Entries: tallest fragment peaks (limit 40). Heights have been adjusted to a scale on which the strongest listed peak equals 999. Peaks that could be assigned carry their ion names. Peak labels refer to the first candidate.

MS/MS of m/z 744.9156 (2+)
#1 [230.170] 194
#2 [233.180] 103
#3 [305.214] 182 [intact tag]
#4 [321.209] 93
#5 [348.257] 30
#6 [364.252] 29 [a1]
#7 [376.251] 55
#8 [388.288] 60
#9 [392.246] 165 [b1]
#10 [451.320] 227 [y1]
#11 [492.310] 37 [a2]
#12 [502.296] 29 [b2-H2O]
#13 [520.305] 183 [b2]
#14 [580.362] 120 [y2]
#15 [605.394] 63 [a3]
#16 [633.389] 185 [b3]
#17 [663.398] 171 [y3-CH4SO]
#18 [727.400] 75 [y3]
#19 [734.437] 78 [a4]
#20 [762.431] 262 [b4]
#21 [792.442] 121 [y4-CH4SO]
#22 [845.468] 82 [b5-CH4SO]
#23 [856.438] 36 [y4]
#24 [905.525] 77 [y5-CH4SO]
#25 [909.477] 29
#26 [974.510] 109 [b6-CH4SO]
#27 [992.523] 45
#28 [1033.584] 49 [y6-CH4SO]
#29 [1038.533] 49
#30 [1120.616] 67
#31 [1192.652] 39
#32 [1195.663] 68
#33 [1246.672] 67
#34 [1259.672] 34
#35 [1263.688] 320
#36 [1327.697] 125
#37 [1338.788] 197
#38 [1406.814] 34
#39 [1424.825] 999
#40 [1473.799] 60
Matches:
  [+304.2071]-SQLEM[+15.9949]EK[+304.2071] - 0.99
Mods: a TMTpro tag on the N-terminus, oxidation on M5 and a TMTpro tag on K7; Observed mass: 1487.817 Da; Order not shown by the fragments: none

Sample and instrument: The sample was obtained from Mus musculus. Recorded for this sample: strain: C57BL/6J; genotype: wild type; mixed in run: ages 6, 15, 24 and 30 months. The digesting enzyme was trypsin. The mass spectrometer used for acquisition was Orbitrap Fusion Lumos.